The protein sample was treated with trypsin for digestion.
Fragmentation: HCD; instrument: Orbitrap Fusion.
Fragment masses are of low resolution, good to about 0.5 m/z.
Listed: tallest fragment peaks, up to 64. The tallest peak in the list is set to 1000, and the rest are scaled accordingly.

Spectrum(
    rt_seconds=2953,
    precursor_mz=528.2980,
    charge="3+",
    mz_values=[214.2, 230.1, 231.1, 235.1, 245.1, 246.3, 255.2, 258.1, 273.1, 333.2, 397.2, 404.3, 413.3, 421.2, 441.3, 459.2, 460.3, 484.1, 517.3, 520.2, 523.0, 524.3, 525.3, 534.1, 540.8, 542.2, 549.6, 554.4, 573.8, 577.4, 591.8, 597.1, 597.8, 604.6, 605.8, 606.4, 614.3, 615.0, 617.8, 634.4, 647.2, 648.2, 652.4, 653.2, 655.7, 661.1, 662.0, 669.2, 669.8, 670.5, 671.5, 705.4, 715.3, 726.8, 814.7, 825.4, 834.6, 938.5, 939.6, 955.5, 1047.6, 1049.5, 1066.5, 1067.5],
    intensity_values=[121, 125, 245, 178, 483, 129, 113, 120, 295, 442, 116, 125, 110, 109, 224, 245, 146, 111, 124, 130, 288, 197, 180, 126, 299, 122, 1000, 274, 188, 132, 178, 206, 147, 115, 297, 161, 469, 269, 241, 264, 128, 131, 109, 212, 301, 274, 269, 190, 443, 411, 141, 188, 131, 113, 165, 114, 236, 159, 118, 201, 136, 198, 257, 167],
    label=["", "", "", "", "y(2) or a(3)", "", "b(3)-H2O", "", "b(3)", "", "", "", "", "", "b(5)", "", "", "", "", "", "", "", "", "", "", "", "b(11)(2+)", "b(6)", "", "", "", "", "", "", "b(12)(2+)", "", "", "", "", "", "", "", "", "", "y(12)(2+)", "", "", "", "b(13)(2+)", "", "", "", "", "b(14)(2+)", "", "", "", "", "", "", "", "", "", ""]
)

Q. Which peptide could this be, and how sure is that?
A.
- SGKPALDKEGNLQIL: 0.99

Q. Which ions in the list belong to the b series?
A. b3, b5, b6, b11, b12, b13 and b14.